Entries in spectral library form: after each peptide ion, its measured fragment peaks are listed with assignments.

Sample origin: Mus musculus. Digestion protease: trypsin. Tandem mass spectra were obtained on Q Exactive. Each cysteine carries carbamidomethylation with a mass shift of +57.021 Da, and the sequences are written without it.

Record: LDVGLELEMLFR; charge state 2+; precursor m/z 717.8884
175.119 16 <y1>
181.569 10
201.123 11 <a2>
229.119 17 <b2>
235.688 11
272.125 14 <int(DVG)>
322.188 16 <y2>
385.207 13 <b4>
695.353 24 <y5>
808.442 65 <y6>
937.482 98 <y7>
1050.569 20 <y8>
1107.590 100 <y9>
1407.222 22
Conf.: very high

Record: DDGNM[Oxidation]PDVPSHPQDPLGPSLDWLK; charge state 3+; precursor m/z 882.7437
147.113 9 <y1>
159.092 12 <W immonium>
175.118 9
226.118 10 <int(PQ)>
231.061 14 <b2>
260.197 9 <y2>
288.082 9 <b3>
322.151 14 <int(PSH)>
341.144 11 <int(PQD)>
402.126 40 <b4>
446.274 11 <y3>
549.160 38 <b5>
580.504 11
633.297 38 <int(PDVPSH)>
733.381 17 <y13^2>
893.959 80 <y16^2>
915.493 43 <y8>
943.492 37 <y17^2>
973.437 33
1049.534 51 <y19^2>
1108.607 13 <y10-NH3>
1125.629 100 <y10>
1183.566 32
1465.772 54 <y13>
2238.428 15
Conf.: very high

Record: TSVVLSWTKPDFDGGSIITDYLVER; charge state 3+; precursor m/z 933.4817
159.092 9 <W immonium>
171.077 8 <b2-H2O>
175.119 13 <y1>
189.087 7 <b2>
230.150 14 <int(TK)>
270.145 53 <b3-H2O>
274.119 6 <int(SW)>
288.155 27 <b3>
304.162 6 <y2>
359.228 7 <a4>
383.229 8
387.224 18 <b4>
403.229 11 <y3>
475.183 9 <int(PDFD)>
482.297 8 <b5-H2O>
516.314 12 <y4>
658.245 6
679.378 56 <y5>
794.404 31 <y6>
895.452 87 <y7>
898.938 6 <y16^2>
899.436 8 <y16^2 13C>
962.985 8 <y17^2>
963.486 11 <y17^2 13C>
1008.536 100 <y8>
1121.620 20 <y9>
1150.066 10 <y20^2>
1151.066 11
1160.504 8
1206.608 6 <y21^2>
1208.649 8 <y10>
1265.676 7 <y11>
1273.580 7
1291.601 6
1322.696 21 <y12>
1437.723 7 <y13>
1438.727 8 <y13 13C>
1584.798 8 <y14>
1778.864 6 <y16-H2O>
1796.871 41 <y16>
Conf.: very high